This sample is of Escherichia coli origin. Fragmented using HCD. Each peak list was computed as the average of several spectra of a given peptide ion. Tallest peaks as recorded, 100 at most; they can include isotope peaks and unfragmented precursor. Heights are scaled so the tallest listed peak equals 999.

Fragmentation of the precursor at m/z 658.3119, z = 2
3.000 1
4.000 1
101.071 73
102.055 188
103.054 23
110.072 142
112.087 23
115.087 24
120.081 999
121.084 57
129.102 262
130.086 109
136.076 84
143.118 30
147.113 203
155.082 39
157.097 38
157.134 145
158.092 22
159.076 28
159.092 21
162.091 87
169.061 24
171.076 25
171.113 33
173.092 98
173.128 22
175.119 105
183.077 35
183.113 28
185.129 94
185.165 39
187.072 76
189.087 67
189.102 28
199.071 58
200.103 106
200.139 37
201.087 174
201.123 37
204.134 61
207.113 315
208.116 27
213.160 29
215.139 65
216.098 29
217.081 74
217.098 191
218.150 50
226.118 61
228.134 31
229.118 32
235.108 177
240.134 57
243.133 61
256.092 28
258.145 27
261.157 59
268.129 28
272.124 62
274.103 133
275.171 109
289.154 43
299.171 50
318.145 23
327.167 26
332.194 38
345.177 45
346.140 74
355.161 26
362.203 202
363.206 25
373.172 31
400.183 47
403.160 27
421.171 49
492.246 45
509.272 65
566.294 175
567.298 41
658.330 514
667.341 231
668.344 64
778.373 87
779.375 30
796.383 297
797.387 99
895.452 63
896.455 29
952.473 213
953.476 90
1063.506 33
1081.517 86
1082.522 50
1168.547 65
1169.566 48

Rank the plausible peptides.
FSEGVETGFSGAK
Confidence in the match: 99%

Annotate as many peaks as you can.
147.113 (y1 +K), 218.150 (y2 +A), 275.171 (y3 +G), 362.203 (y4 +S), 509.272 (y5 +F), 566.294 (y6 +G), 667.341 (y7 +T), 796.383 (y8 +E), 895.452 (y9 +V), 952.473 (y10 +G), 1081.517 (y11 +E), 1168.547 (y12 +S), 235.108 (b2 +FS), 421.171 (b4 +EG), 129.102 (y1-H2O), 130.086 (y1-NH3), 200.139 (y2-H2O), 201.123 (y2-NH3), 258.145 (y3-NH3), 345.177 (y4-NH3), 492.246 (y5-NH3), 778.373 (y8-H2O), 1063.506 (y11-H2O), 217.098 (b2-H2O), 346.140 (b3-H2O), 403.160 (b4-H2O), 207.113 (a2), 157.097 (internal GV), 159.076 (internal TG), 169.061 (internal EG-H2O), 187.072 (internal EG), 189.087 (internal SE-CO), 199.071 (internal SE-H2O), 216.098 (internal SGA), 217.081 (internal SE), 229.118 (internal VE), 256.092 (internal SEG-H2O), 274.103 (internal SEG), 373.172 (internal SEGV), 102.055 (imm(E)), 120.081 (imm(F)), 121.084 (imm(F) iso1), 208.116 (a2 iso1), 363.206 (y4 iso1), 567.298 (y6 iso1), 668.344 (y7 iso1), 779.375 (y8-H2O iso1), 797.387 (y8 iso1), 896.455 (y9 iso1), 953.476 (y10 iso1), 1082.522 (y11 iso1), 1169.566 (y12 iso1)

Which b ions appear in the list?
b2 and b4.

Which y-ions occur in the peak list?
y1, y2, y3, y4, y5, y6, y7, y8, y9, y10, y11 and y12.

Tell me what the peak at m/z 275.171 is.
The peak at m/z 275.171 comes from y3, that is, the last 3 residues (GAK), charge 1+.

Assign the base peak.
The ion observed at m/z 120.081 is imm(F). It represents the immonium ion of phenylalanine.